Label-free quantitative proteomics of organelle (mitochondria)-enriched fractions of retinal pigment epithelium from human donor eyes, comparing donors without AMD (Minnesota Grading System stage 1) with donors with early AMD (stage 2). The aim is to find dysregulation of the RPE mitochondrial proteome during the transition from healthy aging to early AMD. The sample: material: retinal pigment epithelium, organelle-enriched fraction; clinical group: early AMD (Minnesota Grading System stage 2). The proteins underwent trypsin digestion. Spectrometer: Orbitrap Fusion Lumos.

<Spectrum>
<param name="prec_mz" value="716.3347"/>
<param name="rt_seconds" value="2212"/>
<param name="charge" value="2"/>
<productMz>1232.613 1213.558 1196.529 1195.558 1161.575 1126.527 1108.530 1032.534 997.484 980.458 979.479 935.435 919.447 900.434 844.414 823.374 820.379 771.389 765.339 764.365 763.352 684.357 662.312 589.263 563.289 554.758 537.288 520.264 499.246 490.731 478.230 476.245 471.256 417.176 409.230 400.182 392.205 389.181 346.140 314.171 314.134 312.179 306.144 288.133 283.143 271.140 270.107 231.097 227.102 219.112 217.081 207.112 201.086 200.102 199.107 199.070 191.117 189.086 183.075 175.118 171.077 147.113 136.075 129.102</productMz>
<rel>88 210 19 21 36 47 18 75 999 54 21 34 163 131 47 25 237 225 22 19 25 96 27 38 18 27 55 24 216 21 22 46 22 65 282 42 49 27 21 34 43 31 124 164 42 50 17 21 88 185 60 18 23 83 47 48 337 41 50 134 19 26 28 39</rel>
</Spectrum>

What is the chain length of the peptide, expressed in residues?
It contains 12 residues.

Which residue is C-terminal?
Arginine (R).

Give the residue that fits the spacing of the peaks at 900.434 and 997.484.
Gap of 97.050 observed, consistent with residue mass 97.053 for proline (P).

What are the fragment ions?
175.118: y1 +R, 312.179: y2 +H, 409.230: y3 +P, 537.288: y4 +Q, 684.357: y5 +F, 771.389: y6 +S, 900.434: y7 +E, 997.484: y8 +P, 499.246: y8²⁺, 1126.527: y9 +E, 1213.558: y10 +S, 219.112: b2 +AF, 306.144: b3 +S, 392.205: y3-NH3, 520.264: y4-NH3, 979.479: y8-H2O, 980.458: y8-NH3, 490.731: y8-NH3²⁺, 554.758: y9-H2O²⁺, 1195.558: y10-H2O, 1196.529: y10-NH3, 288.133: b3-H2O, 417.176: b4-H2O, 191.117: a2, 189.086: internal SE-CO, 199.070: internal SE-H2O, 199.107: internal EP-CO, 217.081: internal SE, 227.102: internal EP, 314.134: internal SEP, 589.263: internal PESFQ

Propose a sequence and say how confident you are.
AFSEPESFQPHR - 0.99

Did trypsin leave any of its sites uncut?
No.

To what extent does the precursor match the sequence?
By calculation the m/z is 716.3362, which means an error of -2.1 ppm.

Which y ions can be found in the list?
y1, y2, y3, y4, y5, y6, y7, y8, y9 and y10.